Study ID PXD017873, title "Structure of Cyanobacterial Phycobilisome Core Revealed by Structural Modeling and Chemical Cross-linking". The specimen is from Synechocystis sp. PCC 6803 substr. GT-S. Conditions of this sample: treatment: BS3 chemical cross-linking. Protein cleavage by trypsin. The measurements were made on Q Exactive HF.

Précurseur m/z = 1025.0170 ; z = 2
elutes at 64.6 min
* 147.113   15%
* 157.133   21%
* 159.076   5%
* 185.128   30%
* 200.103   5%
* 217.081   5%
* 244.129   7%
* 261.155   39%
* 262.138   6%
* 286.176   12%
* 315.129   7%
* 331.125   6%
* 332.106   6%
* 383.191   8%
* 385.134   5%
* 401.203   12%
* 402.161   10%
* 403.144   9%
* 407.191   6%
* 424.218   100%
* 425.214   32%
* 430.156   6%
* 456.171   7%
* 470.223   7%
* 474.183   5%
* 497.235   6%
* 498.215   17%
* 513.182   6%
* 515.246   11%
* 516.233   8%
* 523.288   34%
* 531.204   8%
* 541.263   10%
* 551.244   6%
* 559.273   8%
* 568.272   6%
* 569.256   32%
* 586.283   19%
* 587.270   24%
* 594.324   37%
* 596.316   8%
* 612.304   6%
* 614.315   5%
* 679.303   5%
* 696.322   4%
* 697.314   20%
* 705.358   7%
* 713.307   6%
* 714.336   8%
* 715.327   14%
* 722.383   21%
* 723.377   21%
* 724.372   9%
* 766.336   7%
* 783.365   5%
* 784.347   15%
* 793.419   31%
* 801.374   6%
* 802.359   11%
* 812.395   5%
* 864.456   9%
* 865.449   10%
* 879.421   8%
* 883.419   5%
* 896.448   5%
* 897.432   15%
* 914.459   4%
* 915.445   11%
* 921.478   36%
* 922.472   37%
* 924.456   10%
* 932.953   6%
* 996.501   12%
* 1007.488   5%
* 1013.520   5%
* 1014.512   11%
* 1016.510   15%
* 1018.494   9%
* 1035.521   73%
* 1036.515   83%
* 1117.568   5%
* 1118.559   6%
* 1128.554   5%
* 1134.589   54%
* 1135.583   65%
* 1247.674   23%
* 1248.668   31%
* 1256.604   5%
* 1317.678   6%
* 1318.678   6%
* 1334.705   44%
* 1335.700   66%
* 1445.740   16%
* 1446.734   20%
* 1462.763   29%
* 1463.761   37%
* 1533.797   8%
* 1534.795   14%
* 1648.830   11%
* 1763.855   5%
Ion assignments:
m/z 147.113: y1
m/z 157.133: a2
m/z 185.128: b2
m/z 200.103: int AQ
m/z 217.081: int TD
m/z 244.129: y2-NH3
m/z 261.155: y2
m/z 286.176: b3
m/z 315.129: int N(deam)GAA
m/z 331.125: int TDN
m/z 383.191: b4-H2O
m/z 401.203: b4
m/z 402.161: int TDNA
m/z 407.191: y3-NH3
m/z 424.218: y3
m/z 497.235: b5-H2O
m/z 498.215: b5-NH3
m/z 515.246: b5
m/z 523.288: y4
m/z 568.272: b6-H2O
m/z 569.256: b6-NH3
m/z 586.283: b6
m/z 594.324: y5
m/z 697.314: b7-NH3
m/z 705.358: y6-NH3
m/z 714.336: b7
m/z 722.383: y6
m/z 723.377: y14-H2O²⁺
m/z 783.365: b8-H2O
m/z 784.347: b8-NH3
m/z 793.419: y7
m/z 801.374: b8
m/z 864.456: y8
m/z 896.448: b9-H2O
m/z 897.432: b9-NH3
m/z 914.459: b9
m/z 921.478: y9
m/z 932.953: y18²⁺
m/z 996.501: b10-NH3
m/z 1013.520: b10
m/z 1016.510: precursor-NH3²⁺
m/z 1036.515: y10
m/z 1128.554: b11
m/z 1135.583: y11
m/z 1248.668: y12
m/z 1256.604: b13
m/z 1317.678: y13-H2O
m/z 1318.678: y13-H2O isotope
m/z 1335.700: y13
m/z 1445.740: y14-H2O
m/z 1446.734: y14-NH3
m/z 1463.761: y14
m/z 1534.795: y15
m/z 1648.830: y16
m/z 1763.855: y17
Candidate sequences:
- ALTDNAQSLVN(deam)GAAQAVYNK (strong, 90%)
- ALTDNAQ(deam)SLVNGAAQAVYNK (very weak, 5%)
The doubt is over which residue is modified.
Modified residues: deamidation on N11; Formula: C87H141N25O32; Calculated mass: 2048.0174 Da; Share of listed intensity explained: 64%; Taxon: Synechocystis sp.; Precursor neutral mass: 2048.019 Da